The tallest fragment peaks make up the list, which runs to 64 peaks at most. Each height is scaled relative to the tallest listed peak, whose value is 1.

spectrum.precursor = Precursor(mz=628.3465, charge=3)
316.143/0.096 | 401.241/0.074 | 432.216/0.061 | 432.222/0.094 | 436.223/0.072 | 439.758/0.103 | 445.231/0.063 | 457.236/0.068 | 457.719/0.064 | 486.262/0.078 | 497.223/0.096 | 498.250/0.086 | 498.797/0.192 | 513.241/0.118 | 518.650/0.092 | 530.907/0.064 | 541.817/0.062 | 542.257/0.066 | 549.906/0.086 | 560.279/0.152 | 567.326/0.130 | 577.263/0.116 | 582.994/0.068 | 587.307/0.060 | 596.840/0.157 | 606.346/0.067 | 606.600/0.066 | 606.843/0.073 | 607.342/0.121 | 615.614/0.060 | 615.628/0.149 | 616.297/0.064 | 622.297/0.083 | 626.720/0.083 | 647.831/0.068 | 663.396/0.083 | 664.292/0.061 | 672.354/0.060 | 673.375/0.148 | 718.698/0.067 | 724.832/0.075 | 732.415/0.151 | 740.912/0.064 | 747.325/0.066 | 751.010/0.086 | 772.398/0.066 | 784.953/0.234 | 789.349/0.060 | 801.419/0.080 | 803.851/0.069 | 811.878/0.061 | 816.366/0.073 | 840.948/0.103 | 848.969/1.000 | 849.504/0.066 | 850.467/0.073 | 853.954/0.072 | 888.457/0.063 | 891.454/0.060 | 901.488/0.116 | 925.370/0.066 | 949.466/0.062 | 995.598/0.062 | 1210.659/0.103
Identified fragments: 432.222 (y4), 560.279 (y5), 673.375 (y6), 801.419 (y7), 888.457 (y8), 606.346 (y11²⁺), 848.969 (y15²⁺), 995.598 (b9), 541.817 (b10²⁺), 1210.659 (b11), 436.223 (y8-NH3²⁺), 732.415 (y13-NH3²⁺), 498.250 (b5-H2O), 596.840 (b11-H2O²⁺), 606.843 (y11²⁺+i)
Potential peptides: {"SVESLRPLLSQIQEGAR": "90%"}
Mods: none
Formula: C80H139N25O27
Error: -5.1 ppm
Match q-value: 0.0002
Source protein: Long-chain-fatty-acyl-CoA reductase (NEF87_003607, A0ABY6HWV7)
Residues: 18-34
Organism: Candidatus Lokiarchaeum
Precursor neutral mass: 1882.018 Da
Stretches of unproven order: S1-V2, E3-R6, P7-L9, E14-R17

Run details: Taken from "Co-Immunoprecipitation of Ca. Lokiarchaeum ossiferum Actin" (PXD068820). Species sampled: Candidatus Lokiarchaeum ossiferum. Experimental condition: material: formaldehyde-crosslinked cell lysate; treatment: IgG beads (control); extract: immunoprecipitation, on-bead digest. Protease: trypsin. For these measurements the instrument was timsTOF HT.